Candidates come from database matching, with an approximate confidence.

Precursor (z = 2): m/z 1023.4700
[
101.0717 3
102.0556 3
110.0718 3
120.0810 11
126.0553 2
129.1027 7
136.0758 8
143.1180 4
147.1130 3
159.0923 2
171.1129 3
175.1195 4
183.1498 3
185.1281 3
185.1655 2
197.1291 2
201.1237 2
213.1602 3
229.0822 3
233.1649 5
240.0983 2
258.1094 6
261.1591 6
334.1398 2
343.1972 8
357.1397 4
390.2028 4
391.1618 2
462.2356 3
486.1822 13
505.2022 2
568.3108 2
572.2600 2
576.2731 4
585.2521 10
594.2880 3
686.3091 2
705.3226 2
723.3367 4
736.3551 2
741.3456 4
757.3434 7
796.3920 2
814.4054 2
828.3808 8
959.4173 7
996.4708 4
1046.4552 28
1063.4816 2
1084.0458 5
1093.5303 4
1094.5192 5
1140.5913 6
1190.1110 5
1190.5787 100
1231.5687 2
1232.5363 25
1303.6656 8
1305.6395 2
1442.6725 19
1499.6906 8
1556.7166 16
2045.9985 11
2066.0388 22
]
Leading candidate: AVDGFGGPIWSMAANNDGTR[Label:13C(6)15N(4)]
Confidence in the match: 0.99
Chemical formula: C81[13C]6H130N22[15N]4O29S; Calculated monoisotopic mass: 2044.9300 Da; Cleavages seen: 13 of 19; Taxon: Gallus gallus
Fragment assignments:
120.0810  Imm-F
143.1180  a2
159.0923  Imm-W
171.1129  b2
185.1281  y1
343.1972  y3
572.2600  y5
686.3091  y6
741.3456  y14-H2O^2
757.3434  y7
796.3920  b9-H2O
814.4054  b9
828.3808  y8
959.4173  y9
1046.4552  y10
1232.5363  y11
1442.6725  y13
1499.6906  y14
1556.7166  y15

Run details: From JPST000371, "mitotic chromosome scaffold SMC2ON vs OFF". Sample: Gallus gallus. The study compares the protein composition of mitotic chromosome scaffolds from chicken cells with the condensin subunit SMC2 switched on or off. It uses SILAC labelling so that both conditions are mixed and quantified within the same runs. The proteins underwent trypsin digestion. What were the spectra measured on? LTQ Orbitrap Velos.